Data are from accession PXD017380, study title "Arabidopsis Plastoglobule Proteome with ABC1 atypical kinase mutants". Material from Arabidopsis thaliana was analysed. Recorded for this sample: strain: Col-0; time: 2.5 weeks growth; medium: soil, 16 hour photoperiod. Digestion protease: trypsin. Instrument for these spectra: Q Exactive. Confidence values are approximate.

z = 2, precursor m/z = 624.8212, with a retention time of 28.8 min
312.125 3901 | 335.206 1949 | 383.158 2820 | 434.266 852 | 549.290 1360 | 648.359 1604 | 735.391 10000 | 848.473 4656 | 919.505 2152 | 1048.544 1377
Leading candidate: EAEAISVDVTSK, 0.99
Mods: none | Molecular formula: C52H89N13O22 | Calculated monoisotopic mass: 1247.6245 Da | Bonds covered: 7 of 11 | Observed mass: 1247.628 Da | Residues the ladder does not order: E1-A2, V9-K12
Marked peaks: {"b3-H2O": 312.125, "b4-H2O": 383.158, "y4": 434.266, "y5": 549.290, "y6": 648.359, "y7": 735.391, "y8": 848.473, "y9": 919.505, "y10": 1048.544}